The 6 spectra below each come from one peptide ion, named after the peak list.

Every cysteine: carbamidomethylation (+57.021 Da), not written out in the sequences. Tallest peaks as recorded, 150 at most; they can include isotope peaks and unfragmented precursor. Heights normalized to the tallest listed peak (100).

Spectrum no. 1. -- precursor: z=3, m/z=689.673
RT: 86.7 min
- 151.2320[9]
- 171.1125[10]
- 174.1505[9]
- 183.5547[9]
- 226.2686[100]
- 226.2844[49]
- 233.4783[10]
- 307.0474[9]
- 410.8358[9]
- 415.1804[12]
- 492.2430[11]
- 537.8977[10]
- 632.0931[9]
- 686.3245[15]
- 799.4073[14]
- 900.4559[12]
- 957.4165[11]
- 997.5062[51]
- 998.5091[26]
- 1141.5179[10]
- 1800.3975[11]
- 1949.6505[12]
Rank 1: VAEDPETSQIPTISYNFR
Confidence in the match: good
Chemical formula: C91H139N23O32; Intensity explained: 36%; Bond coverage: 7 of 17
Fragment matches: 686.32 [y5] | 799.41 [y6] | 900.46 [y7] | 997.51 [y8] | 171.11 [b2] | 415.18 [b4] | 957.42 [b9] | 998.51 [y8 M+1]

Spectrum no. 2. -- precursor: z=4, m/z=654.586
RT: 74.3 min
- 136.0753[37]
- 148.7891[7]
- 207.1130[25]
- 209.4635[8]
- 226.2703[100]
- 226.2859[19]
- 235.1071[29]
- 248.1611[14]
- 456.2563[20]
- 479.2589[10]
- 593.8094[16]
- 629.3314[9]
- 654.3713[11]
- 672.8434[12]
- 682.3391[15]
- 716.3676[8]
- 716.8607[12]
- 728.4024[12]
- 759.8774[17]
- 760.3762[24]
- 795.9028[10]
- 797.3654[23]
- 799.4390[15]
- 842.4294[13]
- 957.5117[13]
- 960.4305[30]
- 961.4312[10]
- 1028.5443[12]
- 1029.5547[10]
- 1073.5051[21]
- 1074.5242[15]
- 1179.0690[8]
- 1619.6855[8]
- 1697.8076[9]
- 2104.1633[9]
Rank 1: QLEEVVSGIAASSSASAASAAGSKPPSR
Confidence in the match: good
Chemical formula: C108H183N33O42; Intensity explained: 32%; Bond coverage: 11 of 27
Fragment matches: 456.26 [y4] | 728.40 [y7] | 799.44 [y8] | 957.51 [y10] | 479.26 [y10^2] | 1028.54 [y11] | 593.81 [y13^2] | 629.33 [y14^2] | 672.84 [y15^2] | 716.37 [y16^2] | 759.88 [y17^2] | 842.43 [b8] | 1179.07 [y26-NH3^2] | 760.38 [y17^2 M+1] | 1029.55 [y11 M+1]

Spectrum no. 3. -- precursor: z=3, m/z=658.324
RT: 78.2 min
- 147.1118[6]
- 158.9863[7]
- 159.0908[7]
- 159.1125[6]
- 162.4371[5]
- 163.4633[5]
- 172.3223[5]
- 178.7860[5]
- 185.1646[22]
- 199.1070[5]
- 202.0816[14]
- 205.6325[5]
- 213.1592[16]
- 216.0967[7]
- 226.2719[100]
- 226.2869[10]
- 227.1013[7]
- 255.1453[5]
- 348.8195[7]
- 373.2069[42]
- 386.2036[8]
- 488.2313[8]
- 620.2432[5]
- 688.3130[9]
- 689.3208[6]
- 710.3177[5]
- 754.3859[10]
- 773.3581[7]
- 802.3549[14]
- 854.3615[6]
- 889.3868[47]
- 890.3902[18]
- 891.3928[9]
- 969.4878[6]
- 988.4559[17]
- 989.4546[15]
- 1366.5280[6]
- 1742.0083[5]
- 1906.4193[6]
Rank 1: IVNSWATNVVSNAEDPEK
Confidence in the match: good
Chemical formula: C85H133N23O31; Intensity explained: 58%; Bond coverage: 8 of 17
Fragment matches: 147.11 [y1] | 373.21 [y3] | 488.23 [y4] | 688.31 [y6] | 802.35 [y7] | 889.39 [y8] | 988.46 [y9] | 213.16 [b2] | 754.39 [b7-H2O] | 185.16 [a2] | 199.11 [int PE-CO] | 202.08 [int NS] | 216.10 [int TN] | 227.10 [int PE] | 386.20 [int ATNV] | 159.09 [imm. W] | 689.32 [y6 M+1] | 890.39 [y8 M+1] | 891.39 [y8 M+2] | 989.45 [y9 M+1]

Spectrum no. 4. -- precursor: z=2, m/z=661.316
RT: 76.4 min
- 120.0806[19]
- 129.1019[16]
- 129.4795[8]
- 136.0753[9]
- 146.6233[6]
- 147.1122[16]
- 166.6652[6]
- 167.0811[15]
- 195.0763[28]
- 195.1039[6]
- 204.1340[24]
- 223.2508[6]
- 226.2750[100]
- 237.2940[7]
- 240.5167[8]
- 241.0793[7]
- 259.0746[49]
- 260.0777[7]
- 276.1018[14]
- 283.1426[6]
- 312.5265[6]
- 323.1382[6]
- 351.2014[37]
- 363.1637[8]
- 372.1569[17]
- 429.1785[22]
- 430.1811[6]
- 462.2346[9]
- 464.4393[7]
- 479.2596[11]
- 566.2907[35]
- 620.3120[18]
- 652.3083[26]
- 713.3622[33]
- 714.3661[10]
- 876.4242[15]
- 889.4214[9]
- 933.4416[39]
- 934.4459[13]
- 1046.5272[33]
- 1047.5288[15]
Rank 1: QM[Oxidation]LGYFSQFGK
Confidence in the match: firm
Chemical formula: C61H88N14O17S; Intensity explained: 66%; Bond coverage: 9 of 10
Fragment matches: 147.11 [y1] | 204.13 [y2] | 351.20 [y3] | 479.26 [y4] | 566.29 [y5] | 713.36 [y6] | 876.42 [y7] | 933.44 [y8] | 1046.53 [y9] | 276.10 [b2] | 129.10 [y1-H2O] | 462.23 [y4-NH3] | 259.07 [b2-NH3] | 372.16 [b3-NH3] | 429.18 [b4-NH3] | 652.31 [p-H2O^2] | 363.16 [int FSQ] | 120.08 [imm. F] | 136.08 [imm. Y] | 260.08 [b2-NH3 M+1] | 430.18 [b4-NH3 M+1] | 714.37 [y6 M+1] | 934.45 [y8 M+1] | 1047.53 [y9 M+1]

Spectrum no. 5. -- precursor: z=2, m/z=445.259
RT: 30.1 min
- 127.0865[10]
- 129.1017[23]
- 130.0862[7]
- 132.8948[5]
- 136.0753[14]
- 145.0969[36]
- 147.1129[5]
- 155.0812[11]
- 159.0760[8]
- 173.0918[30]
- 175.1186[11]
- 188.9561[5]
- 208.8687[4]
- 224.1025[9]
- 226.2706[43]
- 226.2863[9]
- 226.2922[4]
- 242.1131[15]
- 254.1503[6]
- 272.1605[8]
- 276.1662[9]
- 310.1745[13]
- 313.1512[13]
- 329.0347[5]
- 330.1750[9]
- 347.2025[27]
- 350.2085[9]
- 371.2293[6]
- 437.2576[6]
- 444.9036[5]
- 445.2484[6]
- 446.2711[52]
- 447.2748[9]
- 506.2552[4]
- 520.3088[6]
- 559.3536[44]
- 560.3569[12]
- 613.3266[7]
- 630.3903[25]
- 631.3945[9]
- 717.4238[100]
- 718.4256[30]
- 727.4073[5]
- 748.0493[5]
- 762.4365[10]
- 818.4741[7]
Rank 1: ATSALVATR
Confidence in the match: firm
Chemical formula: C37H68N12O13; Intensity explained: 61%; Bond coverage: 7 of 8
Fragment matches: 175.12 [y1] | 276.17 [y2] | 347.20 [y3] | 559.35 [y5] | 630.39 [y6] | 717.42 [y7] | 818.47 [y8] | 173.09 [b2] | 330.18 [y3-NH3] | 350.21 [y7-H2O^2] | 155.08 [b2-H2O] | 242.11 [b3-H2O] | 313.15 [b4-H2O] | 145.10 [a2] | 159.08 [int SA] | 254.15 [int SAL-H2O] | 272.16 [int SAL] | 371.23 [int SALV] | 560.36 [y5 M+1] | 631.39 [y6 M+1] | 718.43 [y7 M+1]

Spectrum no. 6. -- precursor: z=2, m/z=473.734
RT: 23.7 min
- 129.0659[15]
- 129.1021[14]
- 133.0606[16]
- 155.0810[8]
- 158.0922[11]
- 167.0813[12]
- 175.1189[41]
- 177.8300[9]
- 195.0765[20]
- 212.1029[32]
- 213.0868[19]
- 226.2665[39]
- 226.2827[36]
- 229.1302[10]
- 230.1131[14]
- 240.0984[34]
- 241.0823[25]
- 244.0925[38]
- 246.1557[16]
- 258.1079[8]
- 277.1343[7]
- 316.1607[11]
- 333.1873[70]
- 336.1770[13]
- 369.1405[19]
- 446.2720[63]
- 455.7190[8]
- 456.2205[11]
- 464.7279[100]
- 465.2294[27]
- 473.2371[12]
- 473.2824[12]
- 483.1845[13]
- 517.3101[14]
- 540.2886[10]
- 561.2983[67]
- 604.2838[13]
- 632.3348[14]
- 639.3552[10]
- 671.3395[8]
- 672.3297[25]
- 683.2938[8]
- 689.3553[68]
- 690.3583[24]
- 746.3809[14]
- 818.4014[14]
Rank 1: QEQDLSAR
Confidence in the match: firm
Chemical formula: C37H63N13O16; Intensity explained: 68%; Bond coverage: 7 of 7
Fragment matches: 175.12 [y1] | 246.16 [y2] | 333.19 [y3] | 446.27 [y4] | 561.30 [y5] | 689.36 [y6] | 818.40 [y7] | 258.11 [b2] | 158.09 [y1-NH3] | 229.13 [y2-NH3] | 316.16 [y3-NH3] | 671.34 [y6-H2O] | 672.33 [y6-NH3] | 336.18 [y6-H2O^2] | 240.10 [b2-H2O] | 241.08 [b2-NH3] | 369.14 [b3-NH3] | 483.18 [b4-H2O] | 683.29 [b6-H2O] | 230.11 [a2] | 464.73 [p-H2O^2] | 244.09 [int QD] | 465.23 [p-H2O^2 M+1] | 690.36 [y6 M+1]

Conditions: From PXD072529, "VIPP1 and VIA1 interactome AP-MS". Species in the dataset: Synechocystis sp. PCC 6803 and Chlamydomonas reinhardtii. Digitonin lysis, anti-VIPP1 (Protein A Dynabeads) or anti-FLAG M2 immunoprecipitation, SDS-PAGE, in-gel reduction, alkylation and trypsin digestion; nano-LC C18 with Orbitrap Exploris 480 FAIMS DDA or Orbitrap Astral DIA. Sample conditions: extract: co-immunoprecipitation eluate, in-gel trypsin digest. Proteolytic enzyme: trypsin. Fragmented by HCD.